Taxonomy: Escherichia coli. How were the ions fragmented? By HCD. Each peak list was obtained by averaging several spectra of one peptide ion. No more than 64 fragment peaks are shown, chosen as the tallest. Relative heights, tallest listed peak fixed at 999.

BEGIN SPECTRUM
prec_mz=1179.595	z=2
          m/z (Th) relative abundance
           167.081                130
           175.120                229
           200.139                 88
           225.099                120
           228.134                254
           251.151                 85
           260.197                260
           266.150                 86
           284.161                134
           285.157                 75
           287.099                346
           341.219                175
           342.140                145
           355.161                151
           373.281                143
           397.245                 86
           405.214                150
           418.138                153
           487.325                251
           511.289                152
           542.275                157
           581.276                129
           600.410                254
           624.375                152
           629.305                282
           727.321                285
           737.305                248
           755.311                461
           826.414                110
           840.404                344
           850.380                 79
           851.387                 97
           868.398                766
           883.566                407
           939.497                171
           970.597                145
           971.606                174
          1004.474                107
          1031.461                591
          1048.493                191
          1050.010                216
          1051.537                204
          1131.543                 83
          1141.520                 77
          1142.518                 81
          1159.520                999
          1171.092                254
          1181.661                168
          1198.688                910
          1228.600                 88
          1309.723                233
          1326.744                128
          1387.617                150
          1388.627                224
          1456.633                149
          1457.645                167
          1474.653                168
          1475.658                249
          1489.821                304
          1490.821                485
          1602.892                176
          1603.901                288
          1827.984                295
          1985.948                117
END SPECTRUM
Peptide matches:
* GNDMISHLYQ[Deamidated]PMSPSVLNLIK (favoured, 80%)
* GNDMISHLYQPMSPSVLN[Deamidated]LIK (outside chance, 15%)
Same sequence; the site is what is uncertain.
Organism: Escherichia coli
Interpreted peaks for the first candidate:
| m/z | ion |
|---|---|
| 1198.688 | y11+ |
| 868.398 | b8+ |
| 1031.461 | b9+ |
| 1490.821 | y13+ |
| 755.311 | b7+ |
| 883.566 | y8+ |
| 287.099 | b3+ |
| 840.404 | a8+ |
| 1827.984 | y16+ |
| 1603.901 | y14+ |
| 727.321 | a7+ |
| 260.197 | y2+ |
| 1171.092 | prec-NH3++ |
| 228.134 | internal-LN |
| 600.410 | y5+ |
| 487.325 | y4+ |
| 1475.658 | b13+ |
| 737.305 | b7-H2O+ |
| 1309.723 | y12-H2O+ |
| 1388.627 | b12+ |
| 1050.010 | b19++ |
| 341.219 | internal-LNL |
| 971.606 | y9+ iso1 |
| 1181.661 | y11-NH3+ |
| 1457.645 | b13-H2O+ |
| 418.138 | b4+ |
| 624.375 | internal-PSVLNL |
| 511.289 | internal-PSVLN |
| 970.597 | y9+ |
| 373.281 | y3+ |
| 284.161 | internal-PSV |
| 225.099 | internal-SH |
| 1985.948 | b18+ |
| 851.387 | b8-NH3+ |
| 200.139 | internal-LN-CO |
| 266.150 | internal-PSV-H2O |
| 397.245 | internal-PSVL |
| 251.151 | internal-HL |
| 1142.518 | b10-H2O+ |
| 850.380 | b8-H2O+ |